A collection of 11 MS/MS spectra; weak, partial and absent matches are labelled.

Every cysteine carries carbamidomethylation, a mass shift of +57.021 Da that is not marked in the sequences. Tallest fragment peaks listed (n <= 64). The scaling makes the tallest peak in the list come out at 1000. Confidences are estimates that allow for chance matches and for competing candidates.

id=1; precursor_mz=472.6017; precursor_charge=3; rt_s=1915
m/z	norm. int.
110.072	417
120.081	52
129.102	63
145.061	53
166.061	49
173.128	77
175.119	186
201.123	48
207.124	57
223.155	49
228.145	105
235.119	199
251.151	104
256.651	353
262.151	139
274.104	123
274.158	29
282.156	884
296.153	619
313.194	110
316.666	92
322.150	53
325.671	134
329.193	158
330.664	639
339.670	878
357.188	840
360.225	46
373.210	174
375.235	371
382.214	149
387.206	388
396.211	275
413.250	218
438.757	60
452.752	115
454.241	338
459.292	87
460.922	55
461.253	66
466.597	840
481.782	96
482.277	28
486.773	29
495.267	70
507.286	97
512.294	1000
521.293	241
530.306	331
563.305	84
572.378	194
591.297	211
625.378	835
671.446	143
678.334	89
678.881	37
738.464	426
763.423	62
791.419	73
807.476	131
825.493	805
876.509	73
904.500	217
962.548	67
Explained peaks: H immonium = 110.072 | int. SL-28 = 173.128 | y1 = 175.119 | int. SL = 201.123 | int. PH-28 = 207.124 | int. LH-28 = 223.155 | b2 = 228.145 | int. PH = 235.119 | int. LH = 251.151 | y4(2+) = 256.651 | y2 = 262.151 | b5(2+) = 296.153 | y5(2+) = 313.194 | int. PHS = 322.150 | a3 = 329.193 | b6-18(2+) = 330.664 | b6(2+) = 339.670 | b3 = 357.188 | y3 = 375.235 | b7-18(2+) = 387.206 | b7(2+) = 396.211 | y7(2+) = 413.250 | b8(2+) = 452.752 | b4 = 454.241 | precursor-18(3+) = 466.597 | y8(2+) = 481.782 | y4-17 = 495.267 | y4 = 512.294 | y9(2+) = 530.306 | a5 = 563.305 | b5 = 591.297 | y5 = 625.378 | b6 = 678.334 | y6 = 738.464 | a7 = 763.423 | b7 = 791.419 | y7-18 = 807.476 | y7 = 825.493 | a8 = 876.509 | b8 = 904.500 | y8 = 962.548
Peptide call: RAEPHSLLHLSR - secure
Intensity explained: 81% | From protein: SPRY domain-containing SOCS box protein 2 (SPSB2, Q99619)

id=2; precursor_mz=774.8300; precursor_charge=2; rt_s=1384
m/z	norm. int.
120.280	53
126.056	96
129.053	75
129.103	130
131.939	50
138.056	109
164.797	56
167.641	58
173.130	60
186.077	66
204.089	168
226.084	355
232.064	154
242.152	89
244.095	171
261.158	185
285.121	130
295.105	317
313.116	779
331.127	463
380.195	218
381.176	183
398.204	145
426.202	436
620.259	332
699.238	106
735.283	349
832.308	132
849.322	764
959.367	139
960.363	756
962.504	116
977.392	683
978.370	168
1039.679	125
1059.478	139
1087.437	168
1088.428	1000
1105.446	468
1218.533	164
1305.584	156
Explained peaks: y1-18 = 129.103 | b2-18 = 226.084 | int. LQ = 242.152 | b2 = 244.095 | y2 = 261.158 | b3-18 = 313.116 | b3 = 331.127 | b4-18 = 426.202 | y5 = 620.259 | y6 = 735.283 | y7-17 = 832.308 | y7 = 849.322 | y8-18 = 959.367 | y8-17 = 960.363 | y8 = 977.392 | y9-18 = 1087.437 | y9-17 = 1088.428 | y9 = 1105.446 | y10 = 1218.533
Peptide call: ENSLQQNDDDENK - secure
Intensity explained: 73% | From protein: Nuclear factor erythroid 2-related factor 3 (NFE2L3, Q9Y4A8)

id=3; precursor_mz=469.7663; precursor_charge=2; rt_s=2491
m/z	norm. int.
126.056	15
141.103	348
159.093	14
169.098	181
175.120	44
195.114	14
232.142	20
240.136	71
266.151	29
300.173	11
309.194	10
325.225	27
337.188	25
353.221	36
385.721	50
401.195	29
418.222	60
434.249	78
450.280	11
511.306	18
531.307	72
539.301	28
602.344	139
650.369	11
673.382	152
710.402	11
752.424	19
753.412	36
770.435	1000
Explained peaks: a2 = 141.103 | W immonium = 159.093 | b2 = 169.098 | y1 = 175.120 | int. PP = 195.114 | y2 = 232.142 | int. PAA = 240.136 | b3 = 266.151 | int. LW = 300.173 | a4 = 309.194 | b4 = 337.188 | int. PAAL = 353.221 | y7(2+) = 385.721 | y3-17 = 401.195 | y3 = 418.222 | y8(2+) = 434.249 | y4 = 531.307 | int. PAALW = 539.301 | y5 = 602.344 | y6 = 673.382 | y7-17 = 753.412 | y7 = 770.435
Peptide call: APPAALWGR - secure
Intensity explained: 96% | From protein: Rho GTPase-activating protein SYDE1 (SYDE1, Q6ZW31)

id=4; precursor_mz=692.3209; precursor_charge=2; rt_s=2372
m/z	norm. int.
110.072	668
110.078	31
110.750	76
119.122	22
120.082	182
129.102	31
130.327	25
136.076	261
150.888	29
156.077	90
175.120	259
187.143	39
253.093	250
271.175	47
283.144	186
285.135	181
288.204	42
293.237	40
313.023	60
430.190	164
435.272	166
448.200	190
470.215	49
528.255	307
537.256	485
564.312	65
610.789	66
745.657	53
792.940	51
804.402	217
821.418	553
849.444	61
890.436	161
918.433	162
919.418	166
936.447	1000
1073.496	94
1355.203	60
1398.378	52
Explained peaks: H immonium = 110.072 | F immonium = 120.082 | Y immonium = 136.076 | y1 = 175.120 | int. HN(deam) = 253.093 | y2-17 = 271.175 | a2 = 283.144 | int. FH = 285.135 | y2 = 288.204 | b3-18 = 430.190 | y3 = 435.272 | b3 = 448.200 | y8-18(2+) = 528.255 | y8(2+) = 537.256 | y4 = 564.312 | y9(2+) = 610.789 | y6 = 821.418 | y7-18 = 918.433 | y7-17 = 919.418 | y7 = 936.447 | y8 = 1073.496
Peptide call: YFHN(deam)QEEFLR - secure
Intensity explained: 83% | From protein: HLA class II histocompatibility antigen, DR beta 3 chain (HLA-DRB3, P79483)

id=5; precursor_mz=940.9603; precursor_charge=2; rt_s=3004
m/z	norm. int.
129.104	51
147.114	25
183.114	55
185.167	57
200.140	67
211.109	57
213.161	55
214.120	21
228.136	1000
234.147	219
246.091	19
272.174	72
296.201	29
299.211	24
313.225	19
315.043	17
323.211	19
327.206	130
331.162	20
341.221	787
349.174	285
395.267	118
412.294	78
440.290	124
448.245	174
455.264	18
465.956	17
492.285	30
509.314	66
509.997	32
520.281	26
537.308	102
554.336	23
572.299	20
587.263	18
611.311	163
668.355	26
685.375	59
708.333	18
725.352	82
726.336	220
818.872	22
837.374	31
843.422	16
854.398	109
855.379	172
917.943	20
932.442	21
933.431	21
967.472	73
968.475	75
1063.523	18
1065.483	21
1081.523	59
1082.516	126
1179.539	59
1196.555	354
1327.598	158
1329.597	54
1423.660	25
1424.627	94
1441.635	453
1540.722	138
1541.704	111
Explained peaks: y1-18 = 129.104 | y1 = 147.114 | int. LV-28 = 185.167 | a2 = 200.140 | b2-17 = 211.109 | int. LV = 213.161 | int. VN = 214.120 | b2 = 228.136 | y2 = 234.147 | int. NM = 246.091 | a3 = 313.225 | b3-18 = 323.211 | int. NLV = 327.206 | y3-18 = 331.162 | b3 = 341.221 | y3 = 349.174 | a4 = 412.294 | b4 = 440.290 | y4 = 448.245 | b5-17 = 537.308 | b5 = 554.336 | y5 = 611.311 | b6-17 = 668.355 | b6 = 685.375 | y6-18 = 708.333 | y6 = 726.336 | y7-18 = 837.374 | y7 = 855.379 | precursor-17(2+) = 932.442 | y8 = 968.475 | y9-17 = 1065.483 | y9 = 1082.516 | y10-17 = 1179.539 | y10 = 1196.555 | y11 = 1327.598 | y12-17 = 1424.627 | y12 = 1441.635 | y13 = 1540.722
Peptide call: LNLVNMNNIEN(deam)YVDSK - probable
Intensity explained: 83% | From protein: Fibroleukin (FGL2, Q14314)

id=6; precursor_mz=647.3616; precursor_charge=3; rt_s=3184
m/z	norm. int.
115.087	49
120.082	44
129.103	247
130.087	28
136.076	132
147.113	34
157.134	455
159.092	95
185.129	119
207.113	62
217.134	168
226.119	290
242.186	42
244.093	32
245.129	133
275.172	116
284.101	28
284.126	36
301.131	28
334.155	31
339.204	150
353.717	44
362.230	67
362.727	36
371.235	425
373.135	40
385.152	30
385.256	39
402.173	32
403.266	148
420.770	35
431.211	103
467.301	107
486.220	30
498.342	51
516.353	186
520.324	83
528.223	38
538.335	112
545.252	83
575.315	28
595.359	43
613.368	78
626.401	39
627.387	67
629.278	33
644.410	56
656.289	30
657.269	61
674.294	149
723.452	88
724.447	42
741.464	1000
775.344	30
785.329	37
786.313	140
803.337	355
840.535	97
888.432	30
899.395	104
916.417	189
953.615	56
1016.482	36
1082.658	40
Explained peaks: F immonium = 120.082 | y1-18 = 129.103 | y1-17 = 130.087 | y1 = 147.113 | a2 = 157.134 | W immonium = 159.092 | b2 = 185.129 | int. PF-28 = 217.134 | int. PQ = 226.119 | int. IK = 242.186 | int. NE = 244.093 | int. PF = 245.129 | y3 = 275.172 | int. WN = 301.131 | int. FW = 334.155 | int. PQI = 339.204 | y7(2+) = 371.235 | int. NEE = 373.135 | y4-18 = 385.256 | y4 = 403.266 | y8(2+) = 420.770 | int. PFW = 431.211 | int. PQIK = 467.301 | int. NEEI = 486.220 | y5 = 516.353 | int. PQIKA = 538.335 | int. PFWN = 545.252 | int. PQIKAG = 595.359 | y6-17 = 627.387 | y6 = 644.410 | int. PFWNE = 674.294 | y7 = 741.464 | int. PFWNEE = 803.337 | y8 = 840.535 | y9 = 953.615 | y10 = 1082.658
Peptide call: ALPFWNEEIVPQIKAGK - secure
Intensity explained: 76% | From protein: Phosphoglycerate mutase 2 (PGAM2, P15259)

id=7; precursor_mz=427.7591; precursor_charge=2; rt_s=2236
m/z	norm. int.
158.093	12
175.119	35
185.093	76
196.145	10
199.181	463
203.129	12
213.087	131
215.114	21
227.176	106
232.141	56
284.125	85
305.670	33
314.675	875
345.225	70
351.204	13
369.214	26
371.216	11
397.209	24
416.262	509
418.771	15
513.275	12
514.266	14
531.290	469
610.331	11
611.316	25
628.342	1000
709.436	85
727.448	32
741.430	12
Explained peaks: y1-17 = 158.093 | y1 = 175.119 | int. PN(deam)-28 = 185.093 | a2 = 199.181 | int. PN(deam) = 213.087 | y2-17 = 215.114 | b2 = 227.176 | y2 = 232.141 | int. PN(deam)A = 284.125 | y6(2+) = 314.675 | y3 = 345.225 | y7(2+) = 371.216 | int. LPN(deam)A = 397.209 | y4 = 416.262 | y5-17 = 514.266 | y5 = 531.290 | y6-17 = 611.316 | y6 = 628.342 | y7 = 741.430
Peptide call: LLPN(deam)AIGR - secure
Intensity explained: 94% | From protein: Sclerostin (SOST, Q9BQB4)

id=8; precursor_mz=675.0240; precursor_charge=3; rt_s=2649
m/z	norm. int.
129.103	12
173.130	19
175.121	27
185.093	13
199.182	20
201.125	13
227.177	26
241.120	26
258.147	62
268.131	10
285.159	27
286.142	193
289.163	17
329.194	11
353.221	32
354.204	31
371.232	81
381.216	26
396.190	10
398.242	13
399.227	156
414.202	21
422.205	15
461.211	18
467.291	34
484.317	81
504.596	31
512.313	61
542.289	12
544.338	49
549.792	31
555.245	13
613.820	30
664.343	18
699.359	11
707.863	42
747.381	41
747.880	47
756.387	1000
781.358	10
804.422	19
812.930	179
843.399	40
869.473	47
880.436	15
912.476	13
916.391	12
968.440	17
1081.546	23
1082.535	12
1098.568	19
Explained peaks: y1 = 175.121 | int. PS = 185.093 | int. LL-28 = 199.182 | int. LL = 227.177 | a3 = 258.147 | b3-18 = 268.131 | b3 = 286.142 | a4 = 371.232 | b4-18 = 381.216 | b4 = 399.227 | int. PSTGA = 414.202 | a5 = 484.317 | b5 = 512.313 | y4 = 544.338 | y10(2+) = 549.792 | int. PGEVGD = 555.245 | y12(2+) = 613.820 | y13(2+) = 664.343 | y6-17 = 699.359 | y14(2+) = 707.863 | y15-18(2+) = 747.381 | y15-17(2+) = 747.880 | y15(2+) = 756.387 | y16-17(2+) = 804.422 | y16(2+) = 812.930 | y17(2+) = 869.473 | y10-17 = 1081.546 | y10 = 1098.568
Peptide call: N(deam)GLLLPSTGAPGEVGDNRVR - probable
Intensity explained: 84% | From protein: Fibroleukin (FGL2, Q14314)

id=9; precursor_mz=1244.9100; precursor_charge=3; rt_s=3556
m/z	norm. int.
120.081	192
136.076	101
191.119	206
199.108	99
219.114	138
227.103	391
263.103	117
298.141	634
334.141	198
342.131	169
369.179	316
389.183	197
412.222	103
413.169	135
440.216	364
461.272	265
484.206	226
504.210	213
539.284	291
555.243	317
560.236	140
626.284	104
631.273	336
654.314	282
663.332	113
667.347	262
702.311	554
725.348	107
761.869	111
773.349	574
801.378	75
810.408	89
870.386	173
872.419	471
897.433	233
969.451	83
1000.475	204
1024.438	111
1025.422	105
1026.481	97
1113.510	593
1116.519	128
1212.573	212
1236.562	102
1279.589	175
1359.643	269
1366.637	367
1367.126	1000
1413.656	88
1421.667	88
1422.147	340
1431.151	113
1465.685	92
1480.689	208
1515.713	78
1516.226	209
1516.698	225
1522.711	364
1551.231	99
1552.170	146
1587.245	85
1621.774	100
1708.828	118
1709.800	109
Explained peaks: F immonium = 120.081 | Y immonium = 136.076 | a2 = 191.119 | int. PE-28 = 199.108 | b2 = 219.114 | int. PE = 227.103 | int. FD = 263.103 | int. PEA = 298.141 | b3 = 334.141 | int. DPE = 342.131 | int. PEAA = 369.179 | int. QPY = 389.183 | int. DPEA = 413.169 | y8-18(2+) = 440.216 | y4 = 461.272 | int. PYQD = 504.210 | int. PEAAAV = 539.284 | b5 = 560.236 | b6 = 631.273 | y6 = 663.332 | b7 = 702.311 | y13(2+) = 761.869 | b8 = 773.349 | y7 = 810.408 | b9 = 872.419 | y8 = 897.433 | b10 = 1000.475 | y9 = 1026.481 | y10 = 1113.510 | y11 = 1212.573 | y12 = 1359.643 | y23(2+) = 1367.126 | y24-18(2+) = 1422.147 | y24(2+) = 1431.151 | y25(2+) = 1480.689 | y13 = 1522.711 | y28(2+) = 1587.245 | y14 = 1621.774 | y15 = 1708.828
Peptide call: AFDPEAAAVQPYQDQTYQ(deam)SVYFVSESFSDAKDK - outside chance; else AFDPEAAAVQPYQDQ(deam)TYQSVYFVSESFSDAKDK - outside chance; else AFDPEAAAVQPYQ(deam)DQTYQSVYFVSESFSDAKDK - outside chance; else AFDPEAAAVQ(deam)PYQDQTYQSVYFVSESFSDAKDK - outside chance
From protein: Tyrosine 3-monooxygenase (TH, P07101)

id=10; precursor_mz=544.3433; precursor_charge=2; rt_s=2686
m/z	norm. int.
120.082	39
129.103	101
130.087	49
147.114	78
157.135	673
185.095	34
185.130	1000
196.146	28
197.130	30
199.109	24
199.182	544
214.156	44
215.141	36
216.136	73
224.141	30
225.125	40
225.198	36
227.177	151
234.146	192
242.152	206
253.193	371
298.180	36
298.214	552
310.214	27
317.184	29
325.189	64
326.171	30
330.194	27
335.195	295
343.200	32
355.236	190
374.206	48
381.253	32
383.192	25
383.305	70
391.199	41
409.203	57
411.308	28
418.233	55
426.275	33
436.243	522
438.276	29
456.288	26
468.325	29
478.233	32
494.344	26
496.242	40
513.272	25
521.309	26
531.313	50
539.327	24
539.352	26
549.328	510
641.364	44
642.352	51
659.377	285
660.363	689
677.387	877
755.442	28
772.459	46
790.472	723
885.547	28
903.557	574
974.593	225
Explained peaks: y1-18 = 129.103 | y1-17 = 130.087 | y1 = 147.114 | a2 = 157.135 | b2 = 185.130 | int. IT-18 = 197.130 | int. LI-28 = 199.182 | int. IQ-28 = 214.156 | int. IT = 215.141 | y2-18 = 216.136 | int. LI = 227.177 | y2 = 234.146 | int. IQ = 242.152 | b3 = 298.214 | y3-18 = 317.184 | int. QIT-18 = 325.189 | y6-18(2+) = 330.194 | y3 = 335.195 | int. QIT = 343.200 | int. LIQ = 355.236 | y4-18 = 418.233 | int. ALIQ = 426.275 | y4 = 436.243 | int. IQIT = 456.288 | int. LIQI = 468.325 | y5-18 = 531.313 | y5 = 549.328 | y6-18 = 659.377 | y6-17 = 660.363 | y6 = 677.387 | y7-18 = 772.459 | y7 = 790.472 | y8-18 = 885.547 | y8 = 903.557 | y9 = 974.593
Peptide call: LALIQITTSK - secure
Intensity explained: 87% | From protein: BBSome complex member BBS7 (BBS7, Q8IWZ6)

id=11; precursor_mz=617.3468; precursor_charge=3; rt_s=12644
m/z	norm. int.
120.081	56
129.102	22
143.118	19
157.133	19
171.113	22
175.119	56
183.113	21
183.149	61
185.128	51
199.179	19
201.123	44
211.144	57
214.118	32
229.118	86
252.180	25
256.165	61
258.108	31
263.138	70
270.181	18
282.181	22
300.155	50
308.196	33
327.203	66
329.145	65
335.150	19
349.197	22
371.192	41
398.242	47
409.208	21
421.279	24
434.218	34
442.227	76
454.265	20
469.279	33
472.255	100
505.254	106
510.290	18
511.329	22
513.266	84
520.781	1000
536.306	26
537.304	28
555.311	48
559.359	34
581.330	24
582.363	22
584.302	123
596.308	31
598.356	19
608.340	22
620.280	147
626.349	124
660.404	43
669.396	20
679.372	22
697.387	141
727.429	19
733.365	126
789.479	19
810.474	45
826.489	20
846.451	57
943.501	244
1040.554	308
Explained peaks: int. AV-28 = 143.118 | int. AL-28 = 157.133 | int. AV = 171.113 | y1 = 175.119 | int. LP-28 = 183.149 | int. AL = 185.128 | a2 = 201.123 | int. LP = 211.144 | int. AAA = 214.118 | b2 = 229.118 | int. AAL = 256.165 | int. DAA = 258.108 | int. ALP = 282.181 | b3 = 300.155 | int. LPP = 308.196 | int. AAAL = 327.203 | int. DAAA = 329.145 | y2 = 335.150 | b4 = 371.192 | int. LPPL = 421.279 | y3 = 434.218 | b5 = 442.227 | y8(2+) = 472.255 | y4 = 505.254 | int. PLLDA = 510.290 | y9(2+) = 520.781 | int. PPLLD = 536.306 | b6-18 = 537.304 | b6 = 555.311 | a7 = 598.356 | b7-18 = 608.340 | y5 = 620.280 | b7 = 626.349 | a8 = 669.396 | b8-18 = 679.372 | b8 = 697.387 | y6 = 733.365 | b9 = 810.474 | y7 = 846.451 | y8 = 943.501 | y9 = 1040.554
Peptide call: LDAAALAALPPLLDAVCR - secure
Intensity explained: 81% | From protein: Cardiotrophin-1 (CTF1, Q16619)

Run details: Sampled organism(s): Homo sapiens. Digestion was done with trypsin. Fragmentation was done with HCD.